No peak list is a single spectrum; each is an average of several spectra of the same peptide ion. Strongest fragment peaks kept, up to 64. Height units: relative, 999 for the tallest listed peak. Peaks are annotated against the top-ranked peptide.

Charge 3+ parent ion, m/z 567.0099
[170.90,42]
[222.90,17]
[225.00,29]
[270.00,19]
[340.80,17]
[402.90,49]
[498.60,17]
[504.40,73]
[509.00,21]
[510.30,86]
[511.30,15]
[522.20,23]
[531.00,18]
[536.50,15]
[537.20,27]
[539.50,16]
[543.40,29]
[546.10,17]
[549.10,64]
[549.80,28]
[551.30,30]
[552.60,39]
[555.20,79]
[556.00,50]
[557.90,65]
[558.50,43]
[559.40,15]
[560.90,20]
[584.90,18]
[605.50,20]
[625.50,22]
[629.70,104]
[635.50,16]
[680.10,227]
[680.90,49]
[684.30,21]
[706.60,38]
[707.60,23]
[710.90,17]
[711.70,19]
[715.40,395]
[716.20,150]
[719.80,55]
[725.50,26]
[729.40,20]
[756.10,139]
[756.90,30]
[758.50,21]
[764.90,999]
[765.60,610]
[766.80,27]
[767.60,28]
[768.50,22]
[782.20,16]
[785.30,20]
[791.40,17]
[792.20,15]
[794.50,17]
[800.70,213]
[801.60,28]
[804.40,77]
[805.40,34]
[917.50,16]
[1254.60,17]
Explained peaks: 170.90: b2; 509.00: y9++; 510.30: y15+++; 537.20: b6-H2O; 555.20: b6; 629.70: y12++; 680.10: y13++; 715.40: y14++; 756.10: y15-H2O++; 764.90: y15++; 800.70: y16++; 804.40: y7; 805.40: y7 isotope
Potential peptides:
* VAVATIGAVLPGDFKIK | firm
Calculated mass: 1698.0080 Da; Share of listed intensity explained: 54%; Cleavages seen: 8 of 16; Taxon: Escherichia coli; Residues the ladder does not order: G7-A8, V9-L10, P11-K17

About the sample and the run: The sample material stems from Escherichia coli. Precursor fragmentation: CID. The fragment scans are low resolution (about ±0.5 m/z).